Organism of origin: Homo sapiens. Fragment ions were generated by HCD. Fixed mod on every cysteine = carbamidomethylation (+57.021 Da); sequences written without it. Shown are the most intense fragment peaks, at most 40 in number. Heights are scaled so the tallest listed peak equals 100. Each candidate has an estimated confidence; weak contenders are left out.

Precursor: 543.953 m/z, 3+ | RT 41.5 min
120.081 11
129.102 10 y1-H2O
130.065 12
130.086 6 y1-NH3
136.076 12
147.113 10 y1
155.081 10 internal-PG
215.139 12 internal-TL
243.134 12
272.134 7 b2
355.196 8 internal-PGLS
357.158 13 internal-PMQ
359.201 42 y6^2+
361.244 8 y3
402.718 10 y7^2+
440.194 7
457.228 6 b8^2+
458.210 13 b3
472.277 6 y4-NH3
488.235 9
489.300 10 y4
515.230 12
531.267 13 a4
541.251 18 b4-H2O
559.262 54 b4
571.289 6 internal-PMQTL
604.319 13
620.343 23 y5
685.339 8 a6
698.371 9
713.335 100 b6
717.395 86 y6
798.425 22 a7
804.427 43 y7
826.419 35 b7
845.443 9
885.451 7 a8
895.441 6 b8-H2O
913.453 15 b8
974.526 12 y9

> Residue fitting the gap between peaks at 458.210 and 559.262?
The step is 101.052; threonine (T) has residue mass 101.048 and matches it.

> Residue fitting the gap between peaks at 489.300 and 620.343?
gap=131.043; residue=methionine (M); residue mass=131.040

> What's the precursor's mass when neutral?
1628.837 Da, where the mass equals 3 times (m/z − 1.00728).

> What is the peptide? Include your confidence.
RDWTPGLSPMQTLK - high, 99%

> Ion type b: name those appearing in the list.
b2, b3, b4, b6, b7 and b8.

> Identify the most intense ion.
m/z 713.335 is b6: the first 6 residues (RDWTPG), charge 1+.

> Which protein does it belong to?
HLA class II histocompatibility antigen, DM beta chain (HLA-DMB, P28068), residues 205 to 218.

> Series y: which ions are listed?
y1, y3, y4, y5, y6, y7 and y9.